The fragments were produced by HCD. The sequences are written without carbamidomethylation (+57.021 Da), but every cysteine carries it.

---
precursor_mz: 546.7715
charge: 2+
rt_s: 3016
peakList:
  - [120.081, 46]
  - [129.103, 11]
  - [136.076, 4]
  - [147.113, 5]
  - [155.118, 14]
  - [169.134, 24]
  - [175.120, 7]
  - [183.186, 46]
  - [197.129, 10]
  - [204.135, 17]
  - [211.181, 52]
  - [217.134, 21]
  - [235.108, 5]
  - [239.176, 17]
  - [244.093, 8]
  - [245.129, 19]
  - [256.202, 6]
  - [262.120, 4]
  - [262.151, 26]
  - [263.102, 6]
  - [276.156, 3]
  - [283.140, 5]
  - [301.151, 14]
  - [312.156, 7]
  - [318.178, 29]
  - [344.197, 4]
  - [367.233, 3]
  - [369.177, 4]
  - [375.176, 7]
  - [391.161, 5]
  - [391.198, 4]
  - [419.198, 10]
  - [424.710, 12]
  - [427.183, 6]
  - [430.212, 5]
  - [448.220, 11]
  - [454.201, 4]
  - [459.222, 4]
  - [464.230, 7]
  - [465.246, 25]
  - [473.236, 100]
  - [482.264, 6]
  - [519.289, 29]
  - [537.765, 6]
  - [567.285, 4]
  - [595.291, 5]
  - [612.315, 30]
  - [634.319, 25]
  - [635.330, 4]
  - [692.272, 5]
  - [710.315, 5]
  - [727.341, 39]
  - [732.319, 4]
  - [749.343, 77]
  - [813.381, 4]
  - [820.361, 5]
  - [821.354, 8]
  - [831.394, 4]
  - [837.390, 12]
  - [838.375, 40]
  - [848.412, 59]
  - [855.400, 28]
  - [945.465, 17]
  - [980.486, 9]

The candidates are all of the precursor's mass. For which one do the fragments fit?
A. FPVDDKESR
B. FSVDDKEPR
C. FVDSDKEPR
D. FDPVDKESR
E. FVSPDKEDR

Choice A, FPVDDKESR. Count of matched b and y ions: 15 for A, 5 for B, 4 for C, 10 for D and 3 for E.

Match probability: 99%
Peaks accounted for: 120.08 Imm-F; 169.13 int. PV-CO; 175.12 y1; 197.13 int. PV; 217.13 a2; 245.13 b2; 262.15 y2; 312.16 int. PVD; 344.20 b3; 375.18 y6++; 391.20 y3; 424.71 y7++; 427.18 int. PVDD; 459.22 b4; 464.23 y8-H2O++; 473.24 y8++; 519.29 y4; 537.77 precursor-H2O++; 634.32 y5; 732.32 y6-NH3; 749.34 y6; 813.38 b7-H2O; 831.39 b7; 848.41 y7; 945.47 y8